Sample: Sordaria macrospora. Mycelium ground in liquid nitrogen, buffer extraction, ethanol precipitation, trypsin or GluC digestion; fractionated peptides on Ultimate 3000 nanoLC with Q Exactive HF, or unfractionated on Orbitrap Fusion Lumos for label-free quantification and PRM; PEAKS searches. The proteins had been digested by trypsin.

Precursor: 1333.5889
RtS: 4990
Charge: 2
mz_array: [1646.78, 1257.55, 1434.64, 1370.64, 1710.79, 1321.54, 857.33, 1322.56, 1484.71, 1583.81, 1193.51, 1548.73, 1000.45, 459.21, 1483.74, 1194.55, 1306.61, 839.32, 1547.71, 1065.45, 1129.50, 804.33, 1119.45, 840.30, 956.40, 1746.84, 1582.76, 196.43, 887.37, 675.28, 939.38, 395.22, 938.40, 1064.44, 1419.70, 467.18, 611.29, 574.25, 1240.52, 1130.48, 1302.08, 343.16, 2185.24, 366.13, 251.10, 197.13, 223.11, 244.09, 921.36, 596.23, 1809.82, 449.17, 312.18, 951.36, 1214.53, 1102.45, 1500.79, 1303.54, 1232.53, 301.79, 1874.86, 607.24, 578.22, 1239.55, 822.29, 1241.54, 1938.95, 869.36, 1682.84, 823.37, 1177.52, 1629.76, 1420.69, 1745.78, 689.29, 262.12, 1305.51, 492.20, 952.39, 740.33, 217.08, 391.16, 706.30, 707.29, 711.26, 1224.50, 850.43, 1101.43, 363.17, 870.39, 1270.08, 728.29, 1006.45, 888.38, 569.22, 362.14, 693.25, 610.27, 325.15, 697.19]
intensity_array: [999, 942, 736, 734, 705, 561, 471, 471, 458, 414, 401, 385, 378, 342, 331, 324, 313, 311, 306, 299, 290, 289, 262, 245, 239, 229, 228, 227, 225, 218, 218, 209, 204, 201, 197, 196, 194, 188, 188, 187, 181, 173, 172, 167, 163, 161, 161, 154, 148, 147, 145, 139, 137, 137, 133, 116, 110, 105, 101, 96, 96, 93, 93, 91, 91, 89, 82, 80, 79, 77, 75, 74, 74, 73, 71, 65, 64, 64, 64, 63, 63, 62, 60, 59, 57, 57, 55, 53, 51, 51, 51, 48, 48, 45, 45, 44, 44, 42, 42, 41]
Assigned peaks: 312.18 = y2 +HR; 459.21 = y3 +M[Oxidation]; 574.25 = y4 +D; 675.28 = y5 +T; 804.33 = y6 +E; 951.36 = y7 +M[Oxidation]; 1064.44 = y8 +L; 1193.51 = y9 +E; 1321.54 = y10 +Q; 1434.64 = y11 +I; 1547.71 = y12 +L; 1710.79 = y13 +Y; 1809.82 = y14 +V; 251.10 = b2 +SY; 366.13 = b3 +D; 467.18 = b4 +T; 728.29 = b6 +FN; 857.33 = b7 +E; 956.40 = b8 +V; 1119.45 = b9 +Y; 1232.53 = b10 +L; 395.22 = y3-64; 611.29 = y5-64; 740.33 = y6-64; 887.37 = y7-64; 1000.45 = y8-64; 1129.50 = y9-64; 1257.55 = y10-64; 1303.54 = y10-18; 1370.64 = y11-64; 1646.78 = y13-64; 449.17 = b4-18; 596.23 = b5-18; 711.26 = b6-17; 839.32 = b7-18; 840.30 = b7-17; 938.40 = b8-18; 939.38 = b8-17; 1102.45 = b9-17; 1214.53 = b10-18; 223.11 = a2; 325.15 = int(NEV-18); 343.16 = int(NEV); 363.17 = int(TFN); 391.16 = int(FNE); 492.20 = int(TFNE); 1548.73 = y12 13C
Best candidate: SYDTFNEVYLIQELM[Oxidation]ETDM[Oxidation]HR
Probability: 0.99
Lower-ranked matches: none found
Cleavages seen: 17 of 20; Residues whose order the peaks leave open: S1-Y2, F5-N6, H20-R21